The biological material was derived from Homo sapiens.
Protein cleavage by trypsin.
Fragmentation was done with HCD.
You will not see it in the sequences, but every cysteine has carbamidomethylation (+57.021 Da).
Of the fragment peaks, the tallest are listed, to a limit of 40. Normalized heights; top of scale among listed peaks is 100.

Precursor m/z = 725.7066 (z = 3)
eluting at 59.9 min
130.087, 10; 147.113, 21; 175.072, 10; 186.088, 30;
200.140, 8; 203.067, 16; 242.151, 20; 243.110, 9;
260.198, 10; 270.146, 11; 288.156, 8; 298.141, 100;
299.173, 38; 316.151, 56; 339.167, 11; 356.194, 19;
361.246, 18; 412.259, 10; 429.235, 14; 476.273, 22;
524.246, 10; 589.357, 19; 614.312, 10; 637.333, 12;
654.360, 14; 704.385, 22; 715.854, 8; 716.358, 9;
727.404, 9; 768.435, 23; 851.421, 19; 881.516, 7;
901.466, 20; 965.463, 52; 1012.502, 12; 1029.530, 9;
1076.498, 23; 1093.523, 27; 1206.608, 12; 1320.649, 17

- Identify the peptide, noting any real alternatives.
  DSILGQIQNLQNM[Oxidation]DLDTIK
Estimated probability: 99%
Runners-up: nothing close

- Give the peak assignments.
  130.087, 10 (y1-NH3); 147.113, 21 (y1); 175.072, 10 (a2); 186.088, 30 (int GQ);
200.140, 8 (unassigned); 203.067, 16 (b2); 242.151, 20 (int QI); 243.110, 9 (int QN);
260.198, 10 (y2); 270.146, 11 (unassigned); 288.156, 8 (a3); 298.141, 100 (b3-H2O);
299.173, 38 (int LGQ); 316.151, 56 (b3); 339.167, 11 (unassigned); 356.194, 19 (int IQN);
361.246, 18 (y3); 412.259, 10 (int ILGQ); 429.235, 14 (b4); 476.273, 22 (y4);
524.246, 10 (unassigned); 589.357, 19 (y5); 614.312, 10 (b6); 637.333, 12 (unassigned);
654.360, 14 (unassigned); 704.385, 22 (y6); 715.854, 8 (y12-H2O++); 716.358, 9 (y12-H2O++ 13C);
727.404, 9 (b7); 768.435, 23 (unassigned); 851.421, 19 (y7); 881.516, 7 (unassigned);
901.466, 20 (y8-CH4SO); 965.463, 52 (y8); 1012.502, 12 (unassigned); 1029.530, 9 (y9-CH4SO);
1076.498, 23 (y9-NH3); 1093.523, 27 (y9); 1206.608, 12 (y10); 1320.649, 17 (y11)